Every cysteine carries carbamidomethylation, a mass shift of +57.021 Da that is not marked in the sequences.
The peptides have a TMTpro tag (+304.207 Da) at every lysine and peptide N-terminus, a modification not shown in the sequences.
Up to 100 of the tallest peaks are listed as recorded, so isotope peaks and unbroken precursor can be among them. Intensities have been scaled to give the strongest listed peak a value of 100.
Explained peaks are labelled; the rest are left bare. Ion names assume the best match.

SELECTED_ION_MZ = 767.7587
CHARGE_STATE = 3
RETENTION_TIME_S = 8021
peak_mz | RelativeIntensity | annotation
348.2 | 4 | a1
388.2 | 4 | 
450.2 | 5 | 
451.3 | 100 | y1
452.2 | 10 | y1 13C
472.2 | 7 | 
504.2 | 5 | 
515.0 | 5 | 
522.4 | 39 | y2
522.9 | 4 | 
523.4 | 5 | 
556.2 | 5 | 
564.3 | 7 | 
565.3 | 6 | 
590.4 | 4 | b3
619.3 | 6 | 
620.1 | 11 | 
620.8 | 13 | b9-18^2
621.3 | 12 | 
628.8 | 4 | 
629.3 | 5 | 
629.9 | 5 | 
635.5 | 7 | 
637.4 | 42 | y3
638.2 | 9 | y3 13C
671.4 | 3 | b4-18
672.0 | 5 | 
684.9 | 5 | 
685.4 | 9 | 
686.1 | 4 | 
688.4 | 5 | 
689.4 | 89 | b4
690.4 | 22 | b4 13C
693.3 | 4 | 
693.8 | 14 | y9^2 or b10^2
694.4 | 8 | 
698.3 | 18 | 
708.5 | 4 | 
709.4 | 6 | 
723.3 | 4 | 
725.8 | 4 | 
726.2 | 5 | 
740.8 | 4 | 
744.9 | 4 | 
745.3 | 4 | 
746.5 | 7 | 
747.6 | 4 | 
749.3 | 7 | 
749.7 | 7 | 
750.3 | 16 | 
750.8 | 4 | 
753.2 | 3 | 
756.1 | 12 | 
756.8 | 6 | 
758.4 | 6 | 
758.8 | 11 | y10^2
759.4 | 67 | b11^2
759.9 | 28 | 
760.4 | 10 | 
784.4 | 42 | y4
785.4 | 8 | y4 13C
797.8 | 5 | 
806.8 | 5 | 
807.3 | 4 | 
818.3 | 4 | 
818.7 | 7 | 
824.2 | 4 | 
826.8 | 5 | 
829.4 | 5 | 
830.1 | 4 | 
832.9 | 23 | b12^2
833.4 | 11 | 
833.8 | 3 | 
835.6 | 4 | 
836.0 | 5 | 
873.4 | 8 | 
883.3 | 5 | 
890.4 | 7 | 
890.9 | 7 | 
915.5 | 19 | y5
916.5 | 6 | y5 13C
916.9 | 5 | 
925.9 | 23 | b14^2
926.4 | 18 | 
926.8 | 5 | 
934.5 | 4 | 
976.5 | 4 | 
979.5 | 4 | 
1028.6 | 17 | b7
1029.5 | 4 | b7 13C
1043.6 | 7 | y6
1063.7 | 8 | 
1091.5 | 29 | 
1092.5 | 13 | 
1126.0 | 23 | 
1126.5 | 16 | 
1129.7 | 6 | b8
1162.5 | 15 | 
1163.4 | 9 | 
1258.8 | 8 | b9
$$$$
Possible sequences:
- ALTVPELTQ[+0.9840]QMFDAK [90%]
Formula: C91[13C]14H171N19[15N]4O31S
Calculated mass: 2300.2583 Da
Explained intensity: 52%
Cleavages seen: 11 of 14
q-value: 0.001

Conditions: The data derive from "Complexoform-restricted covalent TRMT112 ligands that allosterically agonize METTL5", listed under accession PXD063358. The sample analysed here came from Homo sapiens. Recorded for this sample: strain: Ramos; material: cells; extract: streptavidin enrichment of probe-labelled proteins (protein-directed ABPP); method: TMT multiplex, MS3, Orbitrap; multiplexed conditions: DMSO or competitors FWG-1A, FWG-1B, FWG-2A, FWG-2B (50 µM, 3 h) followed by alkyne probes FWG-3A, FWG-3B, FWG-4A, FWG-4B (10 µM, 1 h); fraction: 07. The sample was digested using trypsin. Method used for fragmentation: CID. Fragments were measured at unit resolution, so match them within 0.5 m/z.